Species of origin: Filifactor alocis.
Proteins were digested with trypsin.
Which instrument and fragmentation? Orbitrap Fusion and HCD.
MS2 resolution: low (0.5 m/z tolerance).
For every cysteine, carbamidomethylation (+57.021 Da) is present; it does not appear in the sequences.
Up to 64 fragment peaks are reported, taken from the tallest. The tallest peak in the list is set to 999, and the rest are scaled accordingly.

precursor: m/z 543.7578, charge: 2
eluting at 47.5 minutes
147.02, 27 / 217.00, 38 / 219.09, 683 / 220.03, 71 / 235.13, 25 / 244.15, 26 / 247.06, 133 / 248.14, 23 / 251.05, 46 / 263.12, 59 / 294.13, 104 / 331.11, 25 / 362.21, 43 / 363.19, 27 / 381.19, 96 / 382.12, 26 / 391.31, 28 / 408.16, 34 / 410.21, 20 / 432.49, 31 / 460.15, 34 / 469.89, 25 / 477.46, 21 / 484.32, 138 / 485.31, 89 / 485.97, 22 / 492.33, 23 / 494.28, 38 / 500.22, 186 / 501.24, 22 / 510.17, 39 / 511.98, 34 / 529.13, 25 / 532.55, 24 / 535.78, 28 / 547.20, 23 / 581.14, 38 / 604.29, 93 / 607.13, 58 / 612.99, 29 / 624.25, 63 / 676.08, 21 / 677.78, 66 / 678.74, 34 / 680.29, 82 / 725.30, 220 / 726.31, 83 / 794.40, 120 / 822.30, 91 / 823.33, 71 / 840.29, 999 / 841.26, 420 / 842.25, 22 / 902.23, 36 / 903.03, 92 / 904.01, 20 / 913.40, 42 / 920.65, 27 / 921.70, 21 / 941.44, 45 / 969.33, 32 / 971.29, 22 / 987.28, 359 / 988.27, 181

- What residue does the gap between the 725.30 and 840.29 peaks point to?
  That is a gap of 114.99, so it matches aspartate (D) (residue mass 115.03).

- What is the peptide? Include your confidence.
  VFDTNESFK
Estimated confidence: 99%
Could also be: none close

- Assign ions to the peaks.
  147.02 y1; 219.09 a2; 247.06 b2; 294.13 y2; 362.21 b3; 381.19 y3; 382.12 y3 M+1; 510.17 y4; 624.25 y5; 725.30 y6; 726.31 y6 M+1; 822.30 y7-H2O; 840.29 y7; 841.26 y7 M+1; 969.33 y8-H2O; 987.28 y8; 988.27 y8 M+1